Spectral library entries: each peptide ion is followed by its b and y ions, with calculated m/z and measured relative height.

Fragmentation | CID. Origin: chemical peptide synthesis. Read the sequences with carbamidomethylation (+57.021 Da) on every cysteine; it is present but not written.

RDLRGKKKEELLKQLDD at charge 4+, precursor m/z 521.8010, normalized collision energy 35
(181.112,0.001) (b4(3+))
(193.113,0.001) (b3(2+))
(200.119,0.004) (b5(3+))
(242.817,0.001) (b6(3+))
(249.072,0.021) (y2)
(271.164,0.004) (b4(2+))
(272.135,0.261) (b2)
(285.515,0.001) (b7(3+))
(328.214,0.015) (b8(3+))
(362.156,0.004) (y3)
(363.722,0.004) (b6(2+))
(371.228,0.009) (b9(3+))
(385.219,0.002) (b3)
(410.891,0.001) (y10(3+))
(414.242,0.038) (b10(3+))
(422.742,0.003) (y7(2+))
(427.770,0.023) (b7(2+))
(451.937,0.104) (b11(3+))
(487.264,0.003) (y8(2+))
(489.632,0.121) (b12(3+))
(490.214,0.121) (y4)
(491.817,0.028) (b8(2+))
(496.287,0.009) (y12(3+))
(515.294,0.016) (y13(3+))
(532.330,0.027) (b13(3+))
(541.320,0.001) (b4)
(551.785,0.006) (y9(2+))
(556.338,0.017) (b9(2+))
(575.016,0.062) (b14(3+))
(598.342,0.030) (b5)
(605.023,1.000) (y15(3+))
(612.711,0.173) (b15(3+))
(615.832,0.016) (y10(2+))
(618.309,0.034) (y5)
(620.860,0.014) (b10(2+))
(643.365,0.002) (y16(3+))
(651.053,0.177) (b16(3+))
(677.402,0.012) (b11(2+))
(679.880,0.001) (y11(2+))
(726.437,0.013) (b6)
(731.393,0.038) (y6)
(733.944,0.024) (b12(2+))
(772.438,0.006) (y13(2+))
(797.991,0.009) (b13(2+))
(844.477,0.015) (y7)
(850.489,0.001) (y14(2+))
(854.532,0.002) (b7)
(862.021,0.001) (b14(2+))
(918.562,0.001) (b15(2+))
(973.520,0.006) (y8)
(982.627,0.001) (b8)
(1102.563,0.004) (y9)

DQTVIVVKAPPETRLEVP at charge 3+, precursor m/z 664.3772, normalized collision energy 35
(215.139,0.008) (y2)
(244.093,0.036) (b2)
(307.187,0.001) (y5(2+))
(344.182,0.003) (y3)
(345.140,0.027) (b3)
(422.232,0.001) (y7(2+))
(444.209,0.065) (b4)
(457.266,0.004) (y4)
(470.759,0.007) (y8(2+))
(477.785,0.021) (b9(2+))
(519.285,0.258) (y9(2+))
(526.311,0.024) (b10(2+))
(554.803,0.033) (y10(2+))
(557.293,0.060) (b5)
(574.837,0.010) (b11(2+))
(613.367,0.020) (y5)
(618.851,0.095) (y11(2+))
(639.359,0.048) (b12(2+))
(668.385,0.004) (y12(2+))
(714.414,0.011) (y6)
(717.919,0.253) (y13(2+))
(755.430,0.034) (b7)
(774.461,1.000) (y14(2+))
(823.996,0.229) (y15(2+))
(824.475,0.229) (b15(2+))
(843.457,0.008) (y7)
(874.519,0.297) (y16(2+))
(883.525,0.018) (b8)
(888.996,0.136) (b16(2+))
(938.531,0.814) (b17(2+))
(938.549,0.814) (y17(2+))
(940.510,0.068) (y8)
(954.562,0.103) (b9)
(1037.563,0.030) (y9)
(1051.615,0.010) (b10)
(1108.600,0.014) (y10)
(1148.667,0.002) (b11)
(1277.710,0.001) (b12)
(1335.763,0.001) (y12)

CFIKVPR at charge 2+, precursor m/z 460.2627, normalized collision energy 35
(175.119,0.103) (y1)
(250.171,0.017) (y4(2+))
(272.172,0.384) (y2)
(306.713,0.047) (y5(2+))
(308.106,0.510) (b2)
(371.240,0.491) (y3)
(373.207,0.011) (b6(2+))
(380.247,0.163) (y6(2+))
(421.190,0.370) (b3)
(499.335,0.947) (y4)
(549.285,0.049) (b4)
(612.419,1.000) (y5)
(648.354,0.133) (b5)
(745.407,0.038) (b6)
(759.488,0.032) (y6)

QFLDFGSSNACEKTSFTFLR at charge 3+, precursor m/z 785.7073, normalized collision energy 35
(276.134,0.022) (b2)
(288.203,0.015) (y2)
(342.197,0.028) (y5(2+))
(389.218,0.038) (b3)
(435.271,0.017) (y3)
(436.237,0.018) (y7(2+))
(500.285,0.063) (y8(2+))
(504.245,0.019) (b4)
(536.319,0.066) (y4)
(564.806,0.038) (y9(2+))
(644.821,0.059) (y10(2+))
(651.314,0.049) (b5)
(680.340,0.090) (y11(2+))
(683.388,0.120) (y5)
(708.335,0.043) (b6)
(737.361,0.102) (y12(2+))
(770.420,0.142) (y6)
(780.877,0.011) (y13(2+))
(793.351,0.008) (b14(2+))
(824.393,0.194) (y14(2+))
(836.867,0.071) (b15(2+))
(852.904,1.000) (y15(2+))
(871.467,0.128) (y7)
(882.399,0.016) (b8)
(910.401,0.034) (b16(2+))
(926.438,0.797) (y16(2+))
(960.925,0.029) (b17(2+))
(983.952,0.522) (y17(2+))
(996.442,0.022) (b9)
(999.562,0.098) (y8)
(1034.459,0.025) (b18(2+))
(1040.494,0.524) (y18(2+))
(1067.479,0.023) (b10)
(1091.001,0.015) (b19(2+))
(1114.028,0.038) (y19(2+))
(1128.605,0.027) (y9)
(1227.510,0.009) (b11)
(1288.635,0.007) (y10)
(1356.552,0.008) (b12)
(1359.673,0.005) (y11)
(1473.715,0.003) (y12)
(1484.647,0.001) (b13)
(1647.780,0.002) (y14)

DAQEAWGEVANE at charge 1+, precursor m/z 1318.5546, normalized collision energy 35
(432.209,0.006) (y4)
(444.173,0.014) (b4)
(515.210,0.048) (b5)
(561.251,0.005) (y5)
(618.273,0.039) (y6)
(701.289,0.217) (b6)
(758.310,0.066) (b7)
(804.352,0.216) (y7)
(875.389,0.105) (y8)
(887.353,0.407) (b8)
(986.421,1.000) (b9)
(1004.432,0.043) (y9)
(1057.458,0.743) (b10)
(1132.491,0.052) (y10)
(1171.501,0.304) (b11)
(1203.528,0.019) (y11)

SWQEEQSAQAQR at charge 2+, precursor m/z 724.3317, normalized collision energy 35
(274.119,0.089) (b2)
(303.178,0.161) (y2)
(374.215,0.491) (y3)
(394.704,0.002) (y7(2+))
(402.177,0.063) (b3)
(459.225,0.004) (y8(2+))
(502.273,0.639) (y4)
(531.220,0.134) (b4)
(573.310,0.352) (y5)
(587.776,0.660) (y10(2+))
(660.262,1.000) (b5)
(660.342,1.000) (y6)
(680.816,0.034) (y11(2+))
(788.321,0.704) (b6)
(788.401,0.704) (y7)
(875.353,0.214) (b7)
(917.444,0.322) (y8)
(946.390,0.302) (b8)
(1046.486,0.481) (y9)
(1074.449,0.384) (b9)
(1145.486,0.236) (b10)
(1174.545,0.164) (y10)
(1273.544,0.295) (b11)

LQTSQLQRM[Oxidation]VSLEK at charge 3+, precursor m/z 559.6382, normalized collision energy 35
(195.123,0.001) (y3(2+))
(242.150,0.080) (b2)
(276.155,0.004) (y2)
(288.174,0.001) (y5(2+))
(343.198,0.010) (b3)
(389.239,0.002) (y3)
(430.230,0.006) (b4)
(439.742,0.015) (y7(2+))
(476.271,0.010) (y4)
(478.270,0.004) (b8(2+))
(503.771,0.014) (y8(2+))
(560.313,0.001) (y9(2+))
(575.340,0.003) (y5)
(601.322,0.002) (b10(2+))
(624.342,0.013) (y10(2+))
(644.838,0.003) (b11(2+))
(667.858,0.130) (y11(2+))
(671.372,0.005) (b6)
(701.380,0.010) (b12(2+))
(718.382,1.000) (y12(2+))
(722.375,0.006) (y6)
(765.901,0.016) (b13(2+))
(782.412,0.065) (y13(2+))
(799.431,0.004) (b7)
(878.476,0.001) (y7)
(955.532,0.001) (b8)
(1006.535,0.001) (y8)
(1119.619,0.001) (y9)
(1201.636,0.001) (b10)

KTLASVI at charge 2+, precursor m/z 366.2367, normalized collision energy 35
(132.102,0.267) (y1)
(230.150,0.011) (b2)
(231.170,0.055) (y2)
(251.155,0.004) (b5(2+))
(300.689,0.061) (b6(2+))
(318.202,0.042) (y3)
(343.234,0.113) (b3)
(389.239,0.037) (y4)
(414.271,0.065) (b4)
(501.303,0.069) (b5)
(502.324,0.034) (y5)
(600.372,1.000) (b6)
(603.371,0.003) (y6)